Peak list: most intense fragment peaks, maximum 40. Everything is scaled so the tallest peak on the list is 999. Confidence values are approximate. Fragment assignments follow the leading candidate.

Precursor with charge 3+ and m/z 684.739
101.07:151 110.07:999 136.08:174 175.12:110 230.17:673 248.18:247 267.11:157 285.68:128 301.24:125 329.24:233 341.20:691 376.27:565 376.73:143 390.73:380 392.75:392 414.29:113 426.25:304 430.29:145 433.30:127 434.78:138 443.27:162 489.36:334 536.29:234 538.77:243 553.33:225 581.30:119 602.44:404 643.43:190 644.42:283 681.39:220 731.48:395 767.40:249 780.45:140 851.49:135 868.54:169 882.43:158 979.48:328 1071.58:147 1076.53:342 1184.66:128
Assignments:
376.27	y1+ +K[TMT6plex]
489.36	y2+ +L
602.44	y3+ +L
731.48	y4+ +E
868.54	y5+ +H
434.78	y5++
329.24	b1+ +[TMT6plex]-V
553.33	b3+ +SH
681.39	b4+ +Q
341.20	b4++
780.45	b5+ +V
390.73	b5++
851.49	b6+ +A
426.25	b6++
1071.58	b8+ +YG
536.29	b8++
1184.66	b9+ +L
301.24	a1+
267.11	int. HE
101.07	immonium Q
110.07	immonium H
136.08	immonium Y
230.17	intact tag
Peptide: [TMT6plex]-VSHQVAYGLHELLK[TMT6plex] - near certain
Modified residues: a TMT 6/10/11-plex tag on the N-terminus and a TMT 6/10/11-plex tag on K14; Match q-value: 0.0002; Protein match: Golgi-specific brefeldin A-resistance guanine nucleotide exchange factor 1 (Gbf1, Q6DFZ1); Organism: Mus musculus; Observed mass: 2051.195 Da; Residues the ladder does not order: S2-H3, Y7-G8

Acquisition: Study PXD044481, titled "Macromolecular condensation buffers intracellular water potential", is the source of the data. The sample was sourced from Mus musculus. Conditions of this sample: material: primary lung fibroblasts; tmt channels: control, hypoosmotic, hyperosmotic, low temperature, high temperature (duplicates) mixed in one run. Digestion protease: trypsin. The instrument was Q Exactive, and the fragmentation method was HCD.